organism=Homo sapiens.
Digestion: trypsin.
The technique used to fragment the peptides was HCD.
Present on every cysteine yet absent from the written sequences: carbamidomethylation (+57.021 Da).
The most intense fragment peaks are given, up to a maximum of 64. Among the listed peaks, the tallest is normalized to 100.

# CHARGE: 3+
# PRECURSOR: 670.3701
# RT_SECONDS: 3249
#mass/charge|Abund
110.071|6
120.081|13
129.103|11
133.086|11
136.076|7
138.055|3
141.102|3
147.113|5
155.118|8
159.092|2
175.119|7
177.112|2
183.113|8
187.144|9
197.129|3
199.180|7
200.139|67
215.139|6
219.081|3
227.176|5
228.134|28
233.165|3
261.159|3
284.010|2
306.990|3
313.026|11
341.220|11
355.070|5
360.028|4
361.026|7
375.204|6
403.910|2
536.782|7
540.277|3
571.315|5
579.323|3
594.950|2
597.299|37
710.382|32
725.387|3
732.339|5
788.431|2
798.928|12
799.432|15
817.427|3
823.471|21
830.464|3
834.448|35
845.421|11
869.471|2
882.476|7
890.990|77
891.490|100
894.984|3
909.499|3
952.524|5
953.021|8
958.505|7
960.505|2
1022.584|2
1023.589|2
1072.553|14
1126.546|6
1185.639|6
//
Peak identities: y15++ iso1 (891.490) | y15++ (890.990) | a2 (200.139) | y5 (597.299) | y14++ (834.448) | y6 (710.382) | b2 (228.134) | y7 (823.471) | y13++ iso1 (799.432) | b9 (1072.553) | Imm-F (120.081) | y13++ (798.928) | b3 (341.220) | internal IL-CO (199.180) | Imm-Y (136.076) | y15-NH3++ (882.476) | y1 (175.119) | b8 (958.505) | b9++ (536.782) | b10 (1185.639) | internal IL (227.176) | y12++ (725.387) | y4 (540.277)
Putative peptide: NILAFRDQNILLGTTYR isolated at M+1 90%
Modifications: none
Elemental formula: C90H146N26O26
Protein match: DNA-dependent protein kinase catalytic subunit (PRKDC, P78527)
Organism: Homo sapiens
Precursor neutral mass: 2008.088 Da (M+1 peak)